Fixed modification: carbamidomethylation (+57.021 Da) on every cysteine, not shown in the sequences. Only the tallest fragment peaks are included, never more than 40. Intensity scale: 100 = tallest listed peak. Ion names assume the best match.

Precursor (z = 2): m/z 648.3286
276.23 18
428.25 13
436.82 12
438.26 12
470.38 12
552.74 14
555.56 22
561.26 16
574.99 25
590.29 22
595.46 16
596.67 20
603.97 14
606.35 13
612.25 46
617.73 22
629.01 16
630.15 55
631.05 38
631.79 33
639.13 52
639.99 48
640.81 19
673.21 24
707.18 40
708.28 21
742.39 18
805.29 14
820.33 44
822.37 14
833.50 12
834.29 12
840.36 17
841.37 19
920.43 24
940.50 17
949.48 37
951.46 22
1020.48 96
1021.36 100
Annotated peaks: y6 606.35 | y7 +T 707.18 | y8 +I 820.33 | y9 +E 949.48 | y10 +A 1020.48 | y11(2+) +K 574.99 | b2 +FK 276.23 | b7 805.29 | b8 +D 920.43 | b6-NH3 673.21 | a5 561.26 | precursor-H2O(2+) 639.13 | y7 13C 708.28
Candidate sequences: {"FKAEITDDATGK": "very strong"}
Mods: none; Theoretical neutral mass: 1294.6405 Da; Mass error: +1.7 ppm; Intensity explained: 39%; Bond coverage: 8 of 11; Order not fixed by the main ion series: A9-K12

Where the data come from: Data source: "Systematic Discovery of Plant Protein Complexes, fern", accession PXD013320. The sample is from Ceratopteris richardii. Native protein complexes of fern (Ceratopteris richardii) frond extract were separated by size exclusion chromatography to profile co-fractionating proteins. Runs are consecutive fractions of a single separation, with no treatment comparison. Sample conditions: run type: fraction series; material: frond extract; extract: native extract, size exclusion chromatography. Digest: trypsin. The mass spectrometer was Orbitrap Fusion. Fragment masses are of low resolution, good to about 0.5 m/z.